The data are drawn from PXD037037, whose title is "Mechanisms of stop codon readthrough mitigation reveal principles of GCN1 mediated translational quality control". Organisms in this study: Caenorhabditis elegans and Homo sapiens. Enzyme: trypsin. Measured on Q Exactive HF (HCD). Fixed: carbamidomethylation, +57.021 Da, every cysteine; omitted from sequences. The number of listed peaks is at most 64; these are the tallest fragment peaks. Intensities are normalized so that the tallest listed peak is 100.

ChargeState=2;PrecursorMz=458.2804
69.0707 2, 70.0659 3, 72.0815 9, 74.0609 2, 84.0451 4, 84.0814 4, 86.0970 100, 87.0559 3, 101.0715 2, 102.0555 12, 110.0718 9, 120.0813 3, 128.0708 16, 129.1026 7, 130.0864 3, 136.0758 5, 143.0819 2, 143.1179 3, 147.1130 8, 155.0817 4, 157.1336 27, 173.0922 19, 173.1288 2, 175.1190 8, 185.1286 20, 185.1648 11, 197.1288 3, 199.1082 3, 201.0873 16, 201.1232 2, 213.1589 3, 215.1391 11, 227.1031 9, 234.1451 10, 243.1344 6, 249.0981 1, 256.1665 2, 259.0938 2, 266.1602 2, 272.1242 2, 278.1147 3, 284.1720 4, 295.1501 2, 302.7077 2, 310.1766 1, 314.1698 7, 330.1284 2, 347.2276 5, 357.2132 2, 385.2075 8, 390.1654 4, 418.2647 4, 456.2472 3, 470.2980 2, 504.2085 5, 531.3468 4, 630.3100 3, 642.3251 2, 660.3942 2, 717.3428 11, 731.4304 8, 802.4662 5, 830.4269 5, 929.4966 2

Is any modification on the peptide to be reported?
None to report.

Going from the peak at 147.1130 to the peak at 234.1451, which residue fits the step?
Subtraction gives 87.0321, which matches the residue mass of serine (S) (87.0320).

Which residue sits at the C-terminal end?
Lysine, i.e. K.

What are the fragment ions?
E-H2O immonium 84.0451; K-NH3 immonium 84.0814; L/I immonium 86.0970; E immonium 102.0555; y1-H2O 129.1026; y1-NH3 130.0864; int(AA) 143.0819; y1 147.1130; a2 157.1336; b2 185.1286; y4-NH3++ 201.1232; int(EL-CO) 215.1391; y2 234.1451; int(EL) 243.1344; b3 256.1665; int(AAE) 272.1242; int(AEL) 314.1698; y3 347.2276; y7-H2O++ 357.2132; b4 385.2075; y4 418.2647; y5 531.3468; y6 660.3942; y7 731.4304; y8 802.4662

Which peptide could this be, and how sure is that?
LAAELALSK (confident, 99%)
Another precursor seems to contribute: AEEIVISGNFHR, 3+, precursor 457.91. Ions: y1 175.1190; b2 201.0873; b3 330.1284; y5 630.3100; y6 717.3428; y7 830.4269; y8 929.4966